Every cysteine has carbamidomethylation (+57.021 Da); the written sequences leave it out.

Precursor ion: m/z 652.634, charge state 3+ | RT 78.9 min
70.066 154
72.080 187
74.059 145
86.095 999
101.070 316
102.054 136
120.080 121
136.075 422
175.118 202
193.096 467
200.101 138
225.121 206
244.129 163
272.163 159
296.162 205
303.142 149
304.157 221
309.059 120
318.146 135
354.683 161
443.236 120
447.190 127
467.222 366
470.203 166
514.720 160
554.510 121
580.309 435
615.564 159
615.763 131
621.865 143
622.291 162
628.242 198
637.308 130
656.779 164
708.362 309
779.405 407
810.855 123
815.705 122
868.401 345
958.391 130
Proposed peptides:
#1 GYPGYM[+15.9949]YTDLAQLYER | 98%
Mods: oxidation on M6
Chemical formula: C89H126N20O28S
Explained intensity: 64%
Bonds covered: 8 of 15
Neutral mass: 1954.880 Da
Stretches of unproven order: G1-Y2, G4-L10
Fragment assignments: 70.066 [immonium P] | 74.059 [immonium T] | 86.095 [immonium L/I] | 101.070 [immonium Q] | 102.054 [immonium E] | 136.075 [immonium Y] | 175.118 [y1] | 193.096 [a2] | 200.101 [AQ internal] | 304.157 [y2] | 318.146 [b3] | 354.683 [y5(2+)] | 467.222 [y3] | 580.309 [y4] | 628.242 [PGYM[+15.9949]Y internal] | 708.362 [y5] | 779.405 [y6] | 810.855 [y13-18(2+)] | 868.401 [y14(2+)]

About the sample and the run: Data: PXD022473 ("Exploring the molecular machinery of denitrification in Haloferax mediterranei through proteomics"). Sample species: Haloferax mediterranei ATCC 33500. Sample conditions: strain: R-4 (ATCC 33500); material: membrane fraction (detergent micelles); genotype: wild type; treatment: anaerobic with 50 mM nitrate (denitrifying); time: 6 days anaerobic incubation; medium: 20% salt water with 0.5% yeast extract; extract: Triton X-100 solubilised membrane proteins; method: reversed-phase peptide LC, positive ESI QTOF, Auto MS/MS. Digestion protease: trypsin. The data were collected using CID fragmentation.